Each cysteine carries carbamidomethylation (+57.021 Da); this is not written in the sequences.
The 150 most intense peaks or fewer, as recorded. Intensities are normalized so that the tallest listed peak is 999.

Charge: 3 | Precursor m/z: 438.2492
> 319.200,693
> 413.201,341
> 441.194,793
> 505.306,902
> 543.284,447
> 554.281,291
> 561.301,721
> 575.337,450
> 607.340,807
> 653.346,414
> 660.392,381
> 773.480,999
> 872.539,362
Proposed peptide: VGM[Oxidation]HVIVEITAK [very strong, 99%]
Modified residues: oxidation on M3
Elemental formula: C58H101N15O17S
Theoretical neutral mass: 1311.7221 Da
Error: +2.8 ppm
Backbone bonds with an ion: 6 of 11
Measured neutral mass: 1311.726 Da
Explained peaks: 319.200 is y3 | 413.201 is a4 | 441.194 is b4 | 505.306 is y9^2 | 575.337 is y11-CH4SO^2 | 607.340 is y11^2 | 653.346 is b6 | 660.392 is y6 | 773.480 is y7 | 872.539 is y8

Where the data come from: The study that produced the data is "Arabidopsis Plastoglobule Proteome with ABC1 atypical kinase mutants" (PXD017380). organism=Arabidopsis thaliana. Sample conditions: strain: Col-0; time: 2.5 weeks growth; medium: soil, 16 hour photoperiod. The digest was prepared with trypsin. Acquired on Q Exactive.